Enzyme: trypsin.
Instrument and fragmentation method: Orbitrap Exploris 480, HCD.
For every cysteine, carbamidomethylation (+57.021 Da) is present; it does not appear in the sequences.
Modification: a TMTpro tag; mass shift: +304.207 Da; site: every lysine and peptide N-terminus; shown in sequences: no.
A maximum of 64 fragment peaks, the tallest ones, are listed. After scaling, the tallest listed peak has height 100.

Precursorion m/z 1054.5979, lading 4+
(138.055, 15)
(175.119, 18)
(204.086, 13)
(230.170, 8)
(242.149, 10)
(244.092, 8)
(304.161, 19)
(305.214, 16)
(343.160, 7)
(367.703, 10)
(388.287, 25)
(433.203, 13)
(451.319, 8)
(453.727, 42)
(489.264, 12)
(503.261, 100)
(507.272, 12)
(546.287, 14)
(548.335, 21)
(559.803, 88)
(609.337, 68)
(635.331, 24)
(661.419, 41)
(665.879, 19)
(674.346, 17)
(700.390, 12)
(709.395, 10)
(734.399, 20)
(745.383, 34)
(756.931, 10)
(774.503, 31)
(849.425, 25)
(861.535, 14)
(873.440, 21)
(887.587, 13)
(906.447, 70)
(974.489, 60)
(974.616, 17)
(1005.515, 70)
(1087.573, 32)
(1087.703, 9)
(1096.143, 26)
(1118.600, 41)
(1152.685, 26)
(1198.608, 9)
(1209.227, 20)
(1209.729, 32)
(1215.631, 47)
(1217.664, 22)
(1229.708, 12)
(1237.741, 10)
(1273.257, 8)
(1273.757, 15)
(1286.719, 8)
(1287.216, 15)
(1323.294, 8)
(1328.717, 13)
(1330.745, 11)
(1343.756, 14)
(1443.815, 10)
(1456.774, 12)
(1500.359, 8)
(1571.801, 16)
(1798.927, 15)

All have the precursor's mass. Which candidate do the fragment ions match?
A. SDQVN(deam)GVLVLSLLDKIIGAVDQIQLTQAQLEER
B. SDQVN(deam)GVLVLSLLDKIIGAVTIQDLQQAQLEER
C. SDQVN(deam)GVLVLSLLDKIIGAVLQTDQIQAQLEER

Answer: A

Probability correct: 0.99
Peak labels: 175.12 y1 | 242.15 int. QI | 244.09 int. DQ | 304.16 y2 | 305.21 cleaved tag | 343.16 int. DQV | 433.20 y3 | 489.26 b2-H2O | 507.27 b2 | 546.29 y4 | 548.34 int. DK | 635.33 b3 | 661.42 int. LDK | 674.35 y5 | 734.40 b4 | 745.38 y6 | 774.50 int. LLDK | 849.43 b5 | 873.44 y7 | 906.45 b6 | 974.49 y8 | 1005.52 b7 | 1087.57 y9 | 1096.14 b15++ | 1118.60 b8 | 1152.69 b16++ | 1198.61 y10-NH3 | 1209.23 b17++ | 1209.73 b17++ isotope | 1215.63 y10 | 1217.66 b9 | 1237.74 b18++ | 1273.26 b19++ | 1273.76 b19++ isotope | 1286.72 y20++ | 1287.22 y20++ isotope | 1328.72 y11 | 1330.75 b10 | 1456.77 y12 | 1571.80 y13 | 1798.93 y16